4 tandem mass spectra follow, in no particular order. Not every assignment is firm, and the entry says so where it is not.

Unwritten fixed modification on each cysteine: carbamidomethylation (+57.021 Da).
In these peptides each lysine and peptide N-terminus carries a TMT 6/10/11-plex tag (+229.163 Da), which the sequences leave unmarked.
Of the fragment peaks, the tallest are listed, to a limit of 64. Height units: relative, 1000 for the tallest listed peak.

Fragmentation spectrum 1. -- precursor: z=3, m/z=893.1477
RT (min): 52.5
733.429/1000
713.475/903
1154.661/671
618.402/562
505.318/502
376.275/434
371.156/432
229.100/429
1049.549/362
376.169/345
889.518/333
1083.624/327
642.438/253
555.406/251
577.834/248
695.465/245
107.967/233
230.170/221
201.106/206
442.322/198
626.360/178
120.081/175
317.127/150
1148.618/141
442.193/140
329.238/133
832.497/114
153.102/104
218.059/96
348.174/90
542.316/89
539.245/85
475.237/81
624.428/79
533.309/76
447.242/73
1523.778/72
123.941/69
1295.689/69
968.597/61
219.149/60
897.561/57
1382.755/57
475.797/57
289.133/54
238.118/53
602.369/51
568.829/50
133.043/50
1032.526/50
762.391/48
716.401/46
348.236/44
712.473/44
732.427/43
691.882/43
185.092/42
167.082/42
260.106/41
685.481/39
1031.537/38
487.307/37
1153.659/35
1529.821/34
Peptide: VIISAPSADAPMFVCGVN(deam)LEK (prob. 0.99)
Error: -2.2 ppm | Protein match: Glyceraldehyde-3-phosphate dehydrogenase (D7RF64) | Order not fixed by the main ion series: P6-S7, P11-M12
Fragment ions:
376.275  y1
505.318  y2
618.402  y3
733.429  y4
832.497  y5
889.518  y6
1049.549  y7
1148.618  y8
1295.689  y9
1523.778  y11
762.391  y11++
329.238  b1
442.322  b2
555.406  b3
642.438  b4
713.475  b5
897.561  b7
968.597  b8
1083.624  b9
1154.661  b10
1382.755  b12
1529.821  b13
487.307  y2-H2O
716.401  y4-NH3
1031.537  y7-H2O
1032.526  y7-NH3
624.428  b4-H2O
695.465  b5-H2O
685.481  a5
167.082  int PS-H2O
185.092  int PS
201.106  int PM-CO
218.059  int CG
229.100  int PM
260.106  int VC
317.127  int VCG
371.156  int PSAD
376.169  int PMF
442.193  int PSADA
475.237  int PMFV
539.245  int PSADAP
120.081  immonium F
133.043  immonium C(cam)
230.170  whole tag

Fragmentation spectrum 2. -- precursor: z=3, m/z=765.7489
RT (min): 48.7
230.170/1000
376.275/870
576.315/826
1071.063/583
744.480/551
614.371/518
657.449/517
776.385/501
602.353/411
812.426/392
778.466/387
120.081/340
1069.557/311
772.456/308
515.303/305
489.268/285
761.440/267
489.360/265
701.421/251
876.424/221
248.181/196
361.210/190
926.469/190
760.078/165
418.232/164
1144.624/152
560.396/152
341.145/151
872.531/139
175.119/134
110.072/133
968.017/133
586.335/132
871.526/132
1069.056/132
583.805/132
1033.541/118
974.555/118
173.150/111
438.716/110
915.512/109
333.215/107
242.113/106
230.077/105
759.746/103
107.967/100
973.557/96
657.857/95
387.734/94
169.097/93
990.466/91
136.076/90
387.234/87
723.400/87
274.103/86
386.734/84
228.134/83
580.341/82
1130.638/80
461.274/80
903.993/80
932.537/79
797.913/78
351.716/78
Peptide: none found

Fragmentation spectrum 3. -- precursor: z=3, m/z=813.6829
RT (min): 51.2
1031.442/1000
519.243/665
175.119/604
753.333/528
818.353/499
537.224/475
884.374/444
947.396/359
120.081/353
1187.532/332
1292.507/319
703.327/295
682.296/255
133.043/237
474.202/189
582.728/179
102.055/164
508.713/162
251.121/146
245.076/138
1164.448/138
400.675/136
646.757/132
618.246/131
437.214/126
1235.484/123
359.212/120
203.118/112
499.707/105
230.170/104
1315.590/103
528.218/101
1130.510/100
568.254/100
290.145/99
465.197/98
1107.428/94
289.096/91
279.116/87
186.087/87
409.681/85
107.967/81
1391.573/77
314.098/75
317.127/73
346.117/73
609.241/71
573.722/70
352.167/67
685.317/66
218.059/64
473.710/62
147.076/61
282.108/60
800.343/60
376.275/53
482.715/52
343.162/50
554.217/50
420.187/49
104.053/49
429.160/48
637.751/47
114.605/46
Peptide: ECPSDECGAGVFM(ox)ANMFDR as its M+1 isotope (prob. 0.90)
Protein match: Ubiquitin-ribosomal protein eS31 fusion protein (D7RF65) | Order not fixed by the main ion series: P3-S4, F12-M13
Fragment ions:
175.119  y1
290.145  y2
437.214  y3
568.254  y4
682.296  y5
753.333  y6
359.212  b1
519.243  b2
703.327  b4
818.353  b5
947.396  b6
1107.428  b7
1164.448  b8
1235.484  b9
1292.507  b10
1391.573  b11
420.187  y3-NH3
685.317  b4-H2O
800.343  b5-H2O
186.087  int AN
218.059  int CG
245.076  int DE
251.121  int MF-CO
279.116  int MF
289.096  int CGA
317.127  int ANM
346.117  int CGAG
429.160  int PSDE
102.055  immonium E
104.053  immonium M
120.081  immonium F
133.043  immonium C(cam)
230.170  whole tag

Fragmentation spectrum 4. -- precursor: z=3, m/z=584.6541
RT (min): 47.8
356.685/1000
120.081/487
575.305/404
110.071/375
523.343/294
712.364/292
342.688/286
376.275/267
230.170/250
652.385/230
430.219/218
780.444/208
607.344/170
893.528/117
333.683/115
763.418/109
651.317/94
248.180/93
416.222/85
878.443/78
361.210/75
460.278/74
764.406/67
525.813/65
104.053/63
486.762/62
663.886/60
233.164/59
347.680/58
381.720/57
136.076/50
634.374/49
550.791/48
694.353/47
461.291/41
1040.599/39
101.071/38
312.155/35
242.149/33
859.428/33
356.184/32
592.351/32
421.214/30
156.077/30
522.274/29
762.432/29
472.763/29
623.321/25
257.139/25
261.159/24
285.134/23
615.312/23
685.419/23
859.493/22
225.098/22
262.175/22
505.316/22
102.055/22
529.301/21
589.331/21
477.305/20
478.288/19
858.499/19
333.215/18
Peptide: MVN(deam)HFLQEFK (prob. 0.99)
Error: -4.4 ppm | Protein match: Heat shock 70 kDa protein cognate 4 (HSP70, B5AMI7) | Order not fixed by the main ion series: none
Fragment ions:
376.275  y1
523.343  y2
262.175  y2++
652.385  y3
780.444  y4
893.528  y5
1040.599  y6
589.331  y7++
361.210  b1
460.278  b2
575.305  b3
712.364  b4
356.685  b4++
859.428  b5
430.219  b5++
486.762  b6++
550.791  b7++
615.312  b8++
634.374  y3-H2O
762.432  y4-H2O
763.418  y4-NH3
381.720  y4-H2O++
694.353  b4-H2O
347.680  b4-H2O++
421.214  b5-H2O++
333.215  a1
233.164  int FL-CO
242.149  int LQ
257.139  int HF-CO
261.159  int FL
285.134  int HF
101.071  immonium Q
102.055  immonium E
104.053  immonium M
110.071  immonium H
120.081  immonium F
230.170  whole tag

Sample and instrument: Source species: Eriocheir sinensis. Enzyme: trypsin. MS instrument: Q Exactive HF | fragmentation: HCD.